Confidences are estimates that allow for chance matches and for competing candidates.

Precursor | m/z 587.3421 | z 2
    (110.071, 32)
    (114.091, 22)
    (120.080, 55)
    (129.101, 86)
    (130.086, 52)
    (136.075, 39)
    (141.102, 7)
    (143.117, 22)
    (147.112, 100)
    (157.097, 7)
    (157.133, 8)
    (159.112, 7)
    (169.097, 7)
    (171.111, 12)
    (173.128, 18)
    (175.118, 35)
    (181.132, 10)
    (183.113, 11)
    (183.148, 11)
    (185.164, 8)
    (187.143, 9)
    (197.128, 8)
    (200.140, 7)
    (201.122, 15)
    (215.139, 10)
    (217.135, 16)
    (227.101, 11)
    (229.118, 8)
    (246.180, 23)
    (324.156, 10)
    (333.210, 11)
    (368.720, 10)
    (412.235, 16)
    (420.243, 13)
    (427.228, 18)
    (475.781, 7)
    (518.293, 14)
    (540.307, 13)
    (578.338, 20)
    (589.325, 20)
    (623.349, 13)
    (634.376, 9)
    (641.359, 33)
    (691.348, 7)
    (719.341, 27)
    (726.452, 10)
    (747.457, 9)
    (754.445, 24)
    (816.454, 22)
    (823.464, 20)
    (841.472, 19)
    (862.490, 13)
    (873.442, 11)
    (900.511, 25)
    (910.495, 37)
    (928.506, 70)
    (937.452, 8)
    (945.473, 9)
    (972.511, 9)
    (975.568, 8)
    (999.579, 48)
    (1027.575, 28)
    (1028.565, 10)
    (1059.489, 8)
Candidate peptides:
1. (+42.01)-RIDITLSSVK 85%
Precursor error: -5.8 ppm
Matched intensity: 63%
Bond coverage: 9 of 9
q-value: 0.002
Taxon: Homo sapiens
Order not fixed by the main ion series: none
Peak identities:
129.101: y1-H2O
130.086: y1-NH3
147.112: y1
173.128: internal-LS-CO
183.113: internal-LS-H2O
187.143: internal-IT-CO
197.128: internal-IT-H2O
201.122: internal-LS
215.139: internal-IT
229.118: internal-ID
246.180: y2
333.210: y3
368.720: b6-H2O 2+
412.235: b7-H2O 2+
420.243: y4
427.228: b3
540.307: b4
578.338: p-H2O 2+
623.349: b5-H2O
634.376: y6
641.359: b5
726.452: a6
747.457: y7
754.445: b6
823.464: b7-H2O
841.472: b7
862.490: y8
900.511: a8
910.495: b8-H2O
928.506: b8
975.568: y9
999.579: a9
1027.575: b9

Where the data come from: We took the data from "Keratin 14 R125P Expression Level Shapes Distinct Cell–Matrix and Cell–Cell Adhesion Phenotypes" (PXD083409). The sample under study is from Homo sapiens. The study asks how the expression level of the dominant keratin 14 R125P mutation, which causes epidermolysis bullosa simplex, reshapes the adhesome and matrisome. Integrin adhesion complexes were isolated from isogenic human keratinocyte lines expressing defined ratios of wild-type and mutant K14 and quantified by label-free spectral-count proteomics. Experimental condition: material: integrin adhesion complexes from keratinocytes; time: 72 h culture; extract: DTBP-crosslinked integrin adhesion complex isolation, in-gel trypsin digestion. Protease used: trypsin. The instrument used was Q Exactive HF.